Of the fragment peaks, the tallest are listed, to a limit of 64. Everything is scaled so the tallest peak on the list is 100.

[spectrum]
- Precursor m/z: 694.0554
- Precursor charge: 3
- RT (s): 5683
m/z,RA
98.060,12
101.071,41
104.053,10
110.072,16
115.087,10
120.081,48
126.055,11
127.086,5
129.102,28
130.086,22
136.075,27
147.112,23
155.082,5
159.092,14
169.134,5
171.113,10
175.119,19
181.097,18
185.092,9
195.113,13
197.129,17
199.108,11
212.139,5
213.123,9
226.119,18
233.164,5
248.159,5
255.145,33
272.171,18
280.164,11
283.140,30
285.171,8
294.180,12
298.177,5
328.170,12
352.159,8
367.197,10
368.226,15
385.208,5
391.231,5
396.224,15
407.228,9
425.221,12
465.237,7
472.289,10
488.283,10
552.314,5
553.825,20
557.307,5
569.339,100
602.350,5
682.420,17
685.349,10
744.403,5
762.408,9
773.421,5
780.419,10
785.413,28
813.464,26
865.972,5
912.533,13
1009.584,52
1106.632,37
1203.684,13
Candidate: GPQLPTVSPPPPVMIPTVPR (high)
PTMs: none
Molecular formula: C96H158N24O25S
Mass error: -5.1 ppm
Share of listed intensity explained: 68%
Cleavages seen: 14 of 19
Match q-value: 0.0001
Source protein: Microtubule associated protein 6 (MAP6, A0ABI7ZTN6)
Protein positions: 743-762
Stretches of unproven order: G1-P2, P5-S8, T17-V18
Fragment matches:
ion	m/z
y1	175.12
y2	272.17
y4	472.29
y5	569.34
y5^2	285.17
y6	682.42
y7	813.46
y8	912.53
y9	1009.58
y10	1106.63
y10^2	553.83
y11	1203.68
y11^2	602.35
b2	155.08
b3	283.14
b4	396.22
b8	780.42
y5-NH3	552.31
b8-H2O	762.41
a2	127.09
a3	255.15
a4	368.23
PV-CO internal	169.13
PT-CO internal	171.11
PT-H2O internal	181.10
SP internal	185.09
PP internal	195.11
PV internal	197.13
PT internal	199.11
PQ internal	226.12
PTV-H2O internal	280.16
PPV internal	294.18
PTV internal	298.18
PVM internal	328.17
PTVS internal	385.21
PPPV internal	391.23
PPVM internal	425.22
PPPPV internal	488.28
Q immonium	101.07
M immonium	104.05

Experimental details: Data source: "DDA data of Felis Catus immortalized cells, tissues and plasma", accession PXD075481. Organism of origin: Felis catus. Proteolysis: trypsin. Instrument used: Q Exactive HF. Fragmentation used: HCD.